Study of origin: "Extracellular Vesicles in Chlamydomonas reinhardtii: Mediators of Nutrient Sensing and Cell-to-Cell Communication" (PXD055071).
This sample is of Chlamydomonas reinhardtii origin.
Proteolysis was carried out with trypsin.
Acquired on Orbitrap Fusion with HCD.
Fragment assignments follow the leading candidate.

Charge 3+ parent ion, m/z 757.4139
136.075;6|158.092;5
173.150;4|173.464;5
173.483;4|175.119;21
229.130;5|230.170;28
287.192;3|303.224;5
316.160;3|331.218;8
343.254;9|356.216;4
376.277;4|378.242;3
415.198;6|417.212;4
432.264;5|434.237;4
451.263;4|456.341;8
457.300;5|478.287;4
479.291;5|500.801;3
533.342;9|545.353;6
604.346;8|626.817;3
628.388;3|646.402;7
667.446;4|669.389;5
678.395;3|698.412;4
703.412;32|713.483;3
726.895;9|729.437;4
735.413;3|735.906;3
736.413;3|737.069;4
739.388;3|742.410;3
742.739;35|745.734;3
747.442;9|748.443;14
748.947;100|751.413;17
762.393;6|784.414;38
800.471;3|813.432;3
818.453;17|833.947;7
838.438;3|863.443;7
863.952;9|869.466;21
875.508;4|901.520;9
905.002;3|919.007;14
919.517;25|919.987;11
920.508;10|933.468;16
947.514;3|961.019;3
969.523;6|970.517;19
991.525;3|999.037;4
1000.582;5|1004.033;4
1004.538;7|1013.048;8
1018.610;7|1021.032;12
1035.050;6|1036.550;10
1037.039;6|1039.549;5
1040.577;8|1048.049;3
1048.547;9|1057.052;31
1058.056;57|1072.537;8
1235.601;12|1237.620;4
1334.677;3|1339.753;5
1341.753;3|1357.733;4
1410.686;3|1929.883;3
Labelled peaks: {"y1 +R": 175.119, "y4 +TSA": 434.237, "y6 +AV": 604.346, "y7 +V": 703.412, "y8 +D": 818.453, "y9 +D": 933.468, "y11 2+ +YR": 626.817, "y14 2+ +ATV": 762.393, "y16 2+ +TT": 863.443, "y17 2+ +L": 919.987, "y18 2+ +T": 970.517, "b1 +(+229.16)-T": 331.218, "b2 +T": 432.264, "b3 +L": 545.353, "b4 +T": 646.402, "b5 +T": 747.442, "b7 +AT": 919.517, "b8 +V": 1018.610, "b10 2+ +YR": 669.389, "b11 2+ +D": 726.895, "b12 2+ +D": 784.414, "b13 2+ +V": 833.947, "b14 2+ +A": 869.466, "b15 2+ +V": 919.007, "b16 2+ +T": 969.523, "b17 2+ +S": 1013.048, "b18 2+ +A": 1048.547, "y1-NH3": 158.092, "y2-NH3": 229.130, "y3-NH3": 316.160, "y4-NH3": 417.212, "y10-NH3": 1072.537, "y11-NH3": 1235.601, "y12-NH3": 1334.677, "b4-H2O": 628.388, "b5-H2O": 729.437, "b6-H2O": 800.471, "b7-H2O": 901.520, "b8-H2O": 1000.582, "b16-NH3 2+": 961.019, "b17-H2O 2+": 1004.033, "b17-NH3 2+": 1004.538, "b18-H2O 2+": 1039.549, "a1": 303.224, "precursor-H2O 3+": 751.413, "imm Y": 136.075, "whole tag": 230.170, "y16 2+ iso1": 863.952}
Ranked matches:
1. (+229.16)-TTLTTATVYRDDVAVTSAR (prob. 99%)
Mass error: +3.6 ppm
Protein match: Chitinase (CHLRE_01g002787v5, A0A2K3E4S5)
Residues: 3937-3955
Protein's organism: Chlamydomonas reinhardtii
Neutral mass: 2269.220 Da